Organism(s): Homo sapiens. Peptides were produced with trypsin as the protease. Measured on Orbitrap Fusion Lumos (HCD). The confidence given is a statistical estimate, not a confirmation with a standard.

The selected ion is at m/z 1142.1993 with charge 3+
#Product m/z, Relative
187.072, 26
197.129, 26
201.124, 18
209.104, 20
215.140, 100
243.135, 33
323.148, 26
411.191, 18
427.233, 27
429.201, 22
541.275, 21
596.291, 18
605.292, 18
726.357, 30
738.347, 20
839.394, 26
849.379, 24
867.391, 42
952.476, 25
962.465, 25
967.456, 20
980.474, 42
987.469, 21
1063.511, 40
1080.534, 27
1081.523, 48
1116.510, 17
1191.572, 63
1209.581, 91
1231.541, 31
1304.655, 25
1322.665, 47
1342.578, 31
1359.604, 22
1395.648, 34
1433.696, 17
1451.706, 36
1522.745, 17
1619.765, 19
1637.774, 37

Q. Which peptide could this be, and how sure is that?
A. EIGEATEHLTQLEADLTDVQDENFNANHALS, secure

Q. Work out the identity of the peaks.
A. 187.07 is internal GE | 201.12 is y2-H2O | 209.10 is internal HA | 215.14 is a2 | 243.14 is b2 | 323.15 is internal ANH | 411.19 is b4-H2O | 427.23 is y4 | 429.20 is b4 | 541.28 is y5 | 596.29 is b11-H2O 2+ | 605.29 is b11 2+ | 726.36 is y7 | 839.39 is a8 | 849.38 is b8-H2O | 867.39 is b8 | 952.48 is a9 | 962.47 is b9-H2O | 980.47 is b9 | 987.47 is y9 | 1063.51 is b10-H2O | 1081.52 is b10 | 1116.51 is y10 | 1191.57 is b11-H2O | 1209.58 is b11 | 1231.54 is y11 | 1304.66 is b12-H2O | 1322.67 is b12 | 1342.58 is y12-NH3 | 1359.60 is y12 | 1433.70 is b13-H2O | 1451.71 is b13 | 1522.75 is b14 | 1619.77 is b15-H2O | 1637.77 is b15

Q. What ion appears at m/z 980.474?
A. What appears at m/z 980.474 is b9, namely the first 9 residues (EIGEATEHL), charge 1+.

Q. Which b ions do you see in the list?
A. b2, b4, b8, b9, b10, b11, b12, b13, b14 and b15.

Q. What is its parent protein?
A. Laminin subunit beta-2 (LAMB2, P55268), residues 1268 to 1298.

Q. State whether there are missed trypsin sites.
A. None.